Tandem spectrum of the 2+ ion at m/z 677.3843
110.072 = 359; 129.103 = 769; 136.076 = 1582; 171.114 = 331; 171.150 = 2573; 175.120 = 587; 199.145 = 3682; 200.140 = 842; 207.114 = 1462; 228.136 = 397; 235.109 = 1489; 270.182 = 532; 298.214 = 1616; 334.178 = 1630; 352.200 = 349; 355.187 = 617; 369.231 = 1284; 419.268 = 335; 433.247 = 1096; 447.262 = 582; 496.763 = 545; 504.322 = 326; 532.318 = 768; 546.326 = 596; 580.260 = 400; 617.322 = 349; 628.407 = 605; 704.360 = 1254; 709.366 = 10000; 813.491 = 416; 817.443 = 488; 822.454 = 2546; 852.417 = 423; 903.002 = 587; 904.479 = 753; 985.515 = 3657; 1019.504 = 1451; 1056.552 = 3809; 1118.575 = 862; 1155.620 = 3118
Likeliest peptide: VVVAYIPNEPPR
Probability correct: 0.99
Formula: C63H100N16O17; Calculated mass: 1352.7452 Da; Error: +6.5 ppm; Share of listed intensity explained: 69%; Backbone bonds with an ion: 6 of 11; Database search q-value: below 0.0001; From protein: Sulfite reductase, dissimilatory-type subunit beta (dsvB, P45575); Neutral mass: 1352.754 Da; Residues the ladder does not order: P7-P11
Peak identities:
m/z 175.120: y(1)
m/z 709.366: y(6)
m/z 355.187: y(6) 2+
m/z 822.454: y(7)
m/z 985.515: y(8)
m/z 1056.552: y(9)
m/z 1155.620: y(10)
m/z 199.145: b(2)
m/z 298.214: b(3)
m/z 532.318: b(5)
m/z 352.200: y(3)-NH3
m/z 171.150: a(2)
m/z 504.322: a(5)
m/z 171.114: internal VA
m/z 270.182: internal VVA
m/z 433.247: internal VVAY
m/z 447.262: internal VAYI
m/z 136.076: immonium Y
Likely co-fragmented peptide: AYVDSLSAEEIR/2 at m/z 676.84, with b(2) 235.109, b(3) 334.178, y(6) 704.360, y(7) 817.443, y(8) 904.479, y(9) 1019.504, y(10) 1118.575

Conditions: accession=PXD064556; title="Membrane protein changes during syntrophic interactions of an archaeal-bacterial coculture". The study covers Nitratidesulfovibrio vulgaris str. Hildenborough and Methanococcus maripaludis S2. The sample: material: whole cells; medium: CCMA medium, anaerobic, 37 °C; time: stationary phase. Digest: trypsin. Spectra were recorded on Orbitrap Exploris 480 using HCD fragmentation.